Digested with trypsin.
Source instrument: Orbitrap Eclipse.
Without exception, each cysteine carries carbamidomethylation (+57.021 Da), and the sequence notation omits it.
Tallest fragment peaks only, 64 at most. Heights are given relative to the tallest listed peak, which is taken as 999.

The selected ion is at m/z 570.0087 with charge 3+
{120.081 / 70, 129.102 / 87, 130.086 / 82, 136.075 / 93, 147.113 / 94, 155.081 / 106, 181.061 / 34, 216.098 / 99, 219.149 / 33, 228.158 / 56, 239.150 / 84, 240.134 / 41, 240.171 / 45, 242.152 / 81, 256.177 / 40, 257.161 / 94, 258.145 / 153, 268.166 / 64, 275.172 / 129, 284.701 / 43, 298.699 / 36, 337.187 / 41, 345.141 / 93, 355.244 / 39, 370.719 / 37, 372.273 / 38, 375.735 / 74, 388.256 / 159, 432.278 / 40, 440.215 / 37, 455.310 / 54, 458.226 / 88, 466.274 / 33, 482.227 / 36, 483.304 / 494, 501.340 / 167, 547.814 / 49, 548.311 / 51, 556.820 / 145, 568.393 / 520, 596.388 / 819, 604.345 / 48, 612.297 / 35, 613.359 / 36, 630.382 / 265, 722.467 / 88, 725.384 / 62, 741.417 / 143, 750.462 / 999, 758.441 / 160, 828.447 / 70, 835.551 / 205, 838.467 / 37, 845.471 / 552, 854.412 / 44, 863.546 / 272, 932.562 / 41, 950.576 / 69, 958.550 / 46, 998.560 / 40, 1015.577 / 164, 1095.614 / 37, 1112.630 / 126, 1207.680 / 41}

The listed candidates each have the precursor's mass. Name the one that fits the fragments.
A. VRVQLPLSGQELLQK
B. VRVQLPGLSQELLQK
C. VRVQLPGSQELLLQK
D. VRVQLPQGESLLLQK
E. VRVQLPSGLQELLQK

Answer: B (VRVQLPGLSQELLQK).

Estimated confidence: high
Explained peaks:
147.113  y1
275.172  y2
388.256  y3
501.340  y4
630.382  y5
758.441  y6
845.471  y7
958.550  y8
1015.577  y9
1112.630  y10
556.820  y10++
613.359  y11++
256.177  b2
355.244  b3
483.304  b4
596.388  b5
298.699  b5++
750.462  b7
375.735  b7++
863.546  b8
432.278  b8++
950.576  b9
1207.680  b11
604.345  b11++
129.102  y1-H2O
130.086  y1-NH3
257.161  y2-H2O
258.145  y2-NH3
741.417  y6-NH3
370.719  y6-H2O++
828.447  y7-NH3
998.560  y9-NH3
1095.614  y10-NH3
547.814  y10-H2O++
548.311  y10-NH3++
239.150  b2-NH3
120.081  b2-NH3++
466.274  b4-NH3
932.562  b9-H2O
455.310  a4
568.393  a5
722.467  a7
835.551  a8
155.081  internal-PG
216.098  internal-SQ
242.152  internal-QL
268.166  internal-LPG
345.141  internal-SQE
458.226  internal-LSQE
612.297  internal-PGLSQE